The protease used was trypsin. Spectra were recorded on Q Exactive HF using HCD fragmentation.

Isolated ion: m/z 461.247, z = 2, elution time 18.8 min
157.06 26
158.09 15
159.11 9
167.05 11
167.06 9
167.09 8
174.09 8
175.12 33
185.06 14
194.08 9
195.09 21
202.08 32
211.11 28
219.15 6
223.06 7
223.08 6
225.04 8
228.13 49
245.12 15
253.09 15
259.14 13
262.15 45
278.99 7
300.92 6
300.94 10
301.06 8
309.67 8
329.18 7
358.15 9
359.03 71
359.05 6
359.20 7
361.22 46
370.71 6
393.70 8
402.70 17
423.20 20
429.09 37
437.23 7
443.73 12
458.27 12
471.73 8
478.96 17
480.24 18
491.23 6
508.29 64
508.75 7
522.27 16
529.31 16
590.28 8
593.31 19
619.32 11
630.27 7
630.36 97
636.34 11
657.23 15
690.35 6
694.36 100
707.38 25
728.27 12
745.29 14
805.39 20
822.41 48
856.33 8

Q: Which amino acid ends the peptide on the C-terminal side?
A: Arginine, i.e. R.

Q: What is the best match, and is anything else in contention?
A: VQTAVTM[Oxidation]R
Conf.: very strong
Next best: none found

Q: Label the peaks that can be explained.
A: y1-NH3 (158.09); y1 (175.12); b2-NH3 (211.11); b2 (228.13); b3 (329.18); y3-CH4SO (359.20); y7-H2O++ (402.70); y3 (423.20); y4-CH4SO (458.27); y4 (522.27); y5-CH4SO (529.31); y5 (593.31); y6-CH4SO (630.36); y6 (694.36); y7-NH3 (805.39); y7 (822.41)
Probable second peptide in the scan: SNYGHDAQFVSR, 3+, precursor 460.88. Ions: b2 (202.08); y2 (262.15); y3 (361.22); y4 (508.29); y5 (636.34); y6 (707.38); b7 (745.29)